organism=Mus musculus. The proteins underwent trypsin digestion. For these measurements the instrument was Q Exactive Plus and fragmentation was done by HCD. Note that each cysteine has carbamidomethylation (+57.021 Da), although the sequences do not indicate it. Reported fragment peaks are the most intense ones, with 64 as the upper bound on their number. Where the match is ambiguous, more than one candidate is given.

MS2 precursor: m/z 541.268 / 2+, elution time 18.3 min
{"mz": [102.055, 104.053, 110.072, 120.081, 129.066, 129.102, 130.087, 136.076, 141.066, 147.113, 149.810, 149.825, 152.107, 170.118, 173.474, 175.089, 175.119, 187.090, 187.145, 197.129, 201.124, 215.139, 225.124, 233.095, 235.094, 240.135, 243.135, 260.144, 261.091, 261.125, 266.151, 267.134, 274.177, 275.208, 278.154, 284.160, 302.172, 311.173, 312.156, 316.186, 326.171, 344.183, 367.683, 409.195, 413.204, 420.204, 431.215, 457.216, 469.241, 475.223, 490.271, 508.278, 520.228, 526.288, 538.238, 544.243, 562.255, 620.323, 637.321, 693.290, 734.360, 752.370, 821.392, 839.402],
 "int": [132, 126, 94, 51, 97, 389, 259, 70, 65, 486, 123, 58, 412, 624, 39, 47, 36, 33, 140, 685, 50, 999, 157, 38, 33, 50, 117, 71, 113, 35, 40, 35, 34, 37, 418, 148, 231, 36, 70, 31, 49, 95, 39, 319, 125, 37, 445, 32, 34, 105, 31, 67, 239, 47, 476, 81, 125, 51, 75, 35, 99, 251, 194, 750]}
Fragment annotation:
  147.11 y1
  278.15 y2
  409.20 y3
  538.24 y4
  752.37 y5
  839.40 y6
  420.20 y6++
  243.14 b2
  129.10 y1-H2O
  130.09 y1-NH3
  260.14 y2-H2O
  261.13 y2-NH3
  520.23 y4-H2O
  734.36 y5-H2O
  367.68 y5-H2O++
  821.39 y6-H2O
  225.12 b2-H2O
  312.16 b3-H2O
  526.29 b4-H2O
  102.06 a1
  215.14 a2
  302.17 a3
  201.12 LS internal
  233.10 EM-CO internal
  261.09 EM internal
  316.19 K(+86.04)E-CO internal
  326.17 K(+86.04)E-H2O internal
  344.18 K(+86.04)E internal
  413.20 SK(+86.04)E-H2O internal
  431.22 SK(+86.04)E internal
  457.22 K(+86.04)EM-H2O internal
  475.22 K(+86.04)EM internal
  562.26 SK(+86.04)EM internal
  104.05 Imm-M
Top candidate: ELSK(+86.04)EMMK (90%)
Modified residues: hydroxyisobutyrylation on K4 | Chemical formula: C45H80N10O16S2 | Theoretical neutral mass: 1080.5195 Da | Share of listed intensity explained: 68% | Bond coverage: 6 of 7 | From protein: Charged multivesicular body protein 3 (Chmp3, Q9CQ10) | Taxon: Mus musculus | Residues whose order the peaks leave open: E1-L2